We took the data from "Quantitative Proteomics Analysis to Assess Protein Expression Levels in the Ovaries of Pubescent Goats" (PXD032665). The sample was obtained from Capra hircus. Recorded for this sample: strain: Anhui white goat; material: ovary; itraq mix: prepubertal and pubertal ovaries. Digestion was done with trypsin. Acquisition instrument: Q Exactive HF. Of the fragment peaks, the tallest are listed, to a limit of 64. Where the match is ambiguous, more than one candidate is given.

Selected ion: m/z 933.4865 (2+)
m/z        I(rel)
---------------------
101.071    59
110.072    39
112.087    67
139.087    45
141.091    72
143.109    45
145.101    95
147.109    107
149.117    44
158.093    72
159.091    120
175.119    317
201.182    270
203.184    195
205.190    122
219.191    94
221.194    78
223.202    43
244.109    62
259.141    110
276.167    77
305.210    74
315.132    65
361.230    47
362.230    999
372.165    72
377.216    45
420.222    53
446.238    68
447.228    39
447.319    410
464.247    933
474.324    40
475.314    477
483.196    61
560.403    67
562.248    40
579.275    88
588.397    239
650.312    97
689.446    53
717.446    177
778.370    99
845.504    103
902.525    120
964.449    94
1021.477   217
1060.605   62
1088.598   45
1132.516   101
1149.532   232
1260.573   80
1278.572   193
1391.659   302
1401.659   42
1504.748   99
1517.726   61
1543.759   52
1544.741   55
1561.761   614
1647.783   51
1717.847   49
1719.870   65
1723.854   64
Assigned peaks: Imm-Q at 101.071, Imm-R-17 at 112.087, y1-17 at 158.093, Imm-W at 159.091, y1 at 175.119, internal-GW at 244.109, y2-17 at 259.141, y2 at 276.167, internal-EQG at 315.132, b1 at 362.230, internal-QGW at 372.165, y3 at 377.216, y4-18 at 446.238, a2 at 447.319, y4 at 464.247, b2 at 475.314, a3 at 560.403, y5-17 at 562.248, y5 at 579.275, b3 at 588.397, y6 at 650.312, a4 at 689.446, b4 at 717.446, y7 at 778.370, b5 at 845.504, b6 at 902.525, y8 at 964.449, y9 at 1021.477, a7 at 1060.605, b7 at 1088.598, y10 at 1149.532, y11-18 at 1260.573, y11 at 1278.572, y12 at 1391.659, y13 at 1504.748
Peptide call: [+304.2054]-GILEQGWQADSTTR (99%)
Calculated monoisotopic mass: 1864.9586 Da; Explained intensity: 70%; Taxon: Capra hircus; Precursor neutral mass: 1864.958 Da; Order not shown by the fragments: none